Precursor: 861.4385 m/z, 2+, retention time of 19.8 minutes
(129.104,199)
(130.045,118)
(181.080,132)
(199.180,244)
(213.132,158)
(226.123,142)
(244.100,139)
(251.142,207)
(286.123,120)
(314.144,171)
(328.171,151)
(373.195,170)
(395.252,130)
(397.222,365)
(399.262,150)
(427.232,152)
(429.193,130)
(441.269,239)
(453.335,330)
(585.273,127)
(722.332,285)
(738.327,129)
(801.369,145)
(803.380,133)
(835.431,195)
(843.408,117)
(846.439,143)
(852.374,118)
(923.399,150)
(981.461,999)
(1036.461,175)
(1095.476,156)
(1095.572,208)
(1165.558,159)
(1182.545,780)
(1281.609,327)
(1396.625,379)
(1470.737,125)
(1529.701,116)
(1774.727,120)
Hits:
1. ILVDVSNPTEQEHLQ (90%)
PTMs: none
Calculated mass: 1720.8632 Da
Precursor error: -0.4 ppm
Share of listed intensity explained: 42%
Bonds covered: 6 of 14
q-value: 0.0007
Protein: Metalloreductase STEAP3 (STEAP3, Q658P3)
Protein positions: 110-124
Neutral mass: 1720.862 Da
Peak labels:
(129.104,199) (?)
(130.045,118) (y1-NH3)
(181.080,132) (?)
(199.180,244) (a2)
(213.132,158) (?)
(226.123,142) (?)
(244.100,139) (?)
(251.142,207) (?)
(286.123,120) (?)
(314.144,171) (?)
(328.171,151) (?)
(373.195,170) (?)
(395.252,130) (?)
(397.222,365) (y3)
(399.262,150) (?)
(427.232,152) (?)
(429.193,130) (?)
(441.269,239) (b4)
(453.335,330) (?)
(585.273,127) (?)
(722.332,285) (?)
(738.327,129) (?)
(801.369,145) (?)
(803.380,133) (?)
(835.431,195) (?)
(843.408,117) (?)
(846.439,143) (?)
(852.374,118) (?)
(923.399,150) (?)
(981.461,999) (y8)
(1036.461,175) (?)
(1095.476,156) (y9)
(1095.572,208) (?)
(1165.558,159) (?)
(1182.545,780) (y10)
(1281.609,327) (y11)
(1396.625,379) (y12)
(1470.737,125) (?)
(1529.701,116) (?)
(1774.727,120) (?)

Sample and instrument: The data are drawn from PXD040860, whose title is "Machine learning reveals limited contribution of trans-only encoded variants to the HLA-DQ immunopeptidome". Material from Homo sapiens was analysed. Recorded for this sample: run type: fraction series; strain: IHW09031; material: HLA-homozygous B lymphoblastoid cells; medium: RPMI with 15% fetal bovine serum and sodium pyruvate; extract: HLA-DQ-bound peptides (SPVL3 antibody affinity eluate); fraction: RP-HPLC fraction 20. Undigested sample; no protease applied. Which instrument? TripleTOF 5600.